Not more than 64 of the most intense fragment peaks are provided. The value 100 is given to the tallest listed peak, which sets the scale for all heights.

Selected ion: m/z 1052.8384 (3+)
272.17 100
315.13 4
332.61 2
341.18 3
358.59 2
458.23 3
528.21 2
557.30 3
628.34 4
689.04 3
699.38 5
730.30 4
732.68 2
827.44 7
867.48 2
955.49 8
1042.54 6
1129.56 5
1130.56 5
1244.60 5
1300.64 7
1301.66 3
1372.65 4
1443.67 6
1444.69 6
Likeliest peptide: GTESGASASPDKIVANEVAQDSSGAGAAAVADPR
Posterior probability: 0.90
Alternatives: none
Mods: none | Elemental formula: C128H210N40O53 | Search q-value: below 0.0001 | Taxon: Leishmania tarentolae | Neutral mass: 3155.493 Da | Residues the ladder does not order: G1-V14, A15-V18, G24-A25, G26-A27, A31-D32, P33-R34
Annotation: y(2) at 272.17, y(4) at 458.23, y(5) at 557.30, y(6) at 628.34, y(7) at 699.38, y(9) at 827.44, y(11) at 955.49, y(12) at 1042.54, y(13) at 1129.56, y(14) at 1244.60, y(15) at 1372.65, y(16) at 1443.67, b(14) at 1300.64, y(7)-H2O++ at 341.18, b(9)-H2O at 730.30, int ANE at 315.13, y(13) M+1 at 1130.56, y(16) M+1 at 1444.69

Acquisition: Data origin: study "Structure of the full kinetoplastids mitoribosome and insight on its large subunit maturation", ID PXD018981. The study's record names Leishmania tarentolae and Trypanosoma cruzi cruzi. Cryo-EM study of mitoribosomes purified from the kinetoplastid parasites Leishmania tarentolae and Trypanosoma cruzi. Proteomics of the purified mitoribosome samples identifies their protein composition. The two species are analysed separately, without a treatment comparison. Proteolysis: trypsin. The spectra were recorded on Q Exactive.